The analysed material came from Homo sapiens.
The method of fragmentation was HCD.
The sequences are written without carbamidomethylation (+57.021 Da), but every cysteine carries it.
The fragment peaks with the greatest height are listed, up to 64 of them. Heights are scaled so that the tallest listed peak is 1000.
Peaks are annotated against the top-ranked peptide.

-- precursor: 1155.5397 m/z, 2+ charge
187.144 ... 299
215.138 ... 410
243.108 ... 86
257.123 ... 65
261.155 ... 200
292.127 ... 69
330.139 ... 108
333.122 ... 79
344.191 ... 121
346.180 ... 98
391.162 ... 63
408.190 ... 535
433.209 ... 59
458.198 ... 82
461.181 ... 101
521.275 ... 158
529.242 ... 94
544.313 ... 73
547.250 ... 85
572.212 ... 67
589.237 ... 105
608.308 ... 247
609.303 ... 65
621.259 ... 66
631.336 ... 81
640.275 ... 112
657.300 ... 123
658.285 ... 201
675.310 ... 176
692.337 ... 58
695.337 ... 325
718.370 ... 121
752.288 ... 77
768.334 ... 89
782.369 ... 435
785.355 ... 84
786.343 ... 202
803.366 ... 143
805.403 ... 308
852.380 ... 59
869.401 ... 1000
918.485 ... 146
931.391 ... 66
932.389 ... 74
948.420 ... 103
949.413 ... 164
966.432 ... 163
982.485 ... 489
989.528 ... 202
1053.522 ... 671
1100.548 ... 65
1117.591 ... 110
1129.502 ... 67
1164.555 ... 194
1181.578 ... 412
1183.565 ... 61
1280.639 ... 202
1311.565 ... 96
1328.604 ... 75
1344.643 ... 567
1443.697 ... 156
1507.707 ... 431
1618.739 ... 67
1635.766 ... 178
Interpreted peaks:
187.144 a2
215.138 b2
243.108 internal NQ
257.123 internal QQ
261.155 y2
292.127 internal QY
330.139 internal SNQ
333.122 internal MSN
344.191 y3-CH4SO
346.180 b3
391.162 y3-NH3
408.190 y3
433.209 b4
458.198 internal SNQQ
461.181 internal MSNQ
521.275 y4
529.242 b5-H2O
547.250 b5
608.308 y5
631.336 y6-CH4SO
657.300 b6-H2O
658.285 b6-NH3
675.310 b6
695.337 y6
718.370 y7-CH4SO
782.369 y7
785.355 b7-H2O
786.343 b7-NH3
803.366 b7
805.403 y8-CH4SO
852.380 y8-NH3
869.401 y8
918.485 y9-CH4SO
948.420 b8-H2O
949.413 b8-NH3
966.432 b8
982.485 y9
989.528 y10-CH4SO
1053.522 y10
1129.502 b9
1164.555 y11-NH3
1181.578 y11
1280.639 y12-CH4SO
1311.565 b11-NH3
1344.643 y12
1507.707 y13
1618.739 y14-NH3
1635.766 y14
Interpretation: TLMSNQQYYQALSSSSIM(+15.99)NK (99%)
Formula: C97H156N26O35S2 | Precursor mass error: -0.8 ppm | Matched intensity: 89% | Backbone bonds with an ion: 17 of 19 | Protein match: Tropomodulin-1 (TMOD1, P28289) | Organism: Homo sapiens | Observed mass: 2309.065 Da | Order not fixed by the main ion series: T1-L2, N19-K20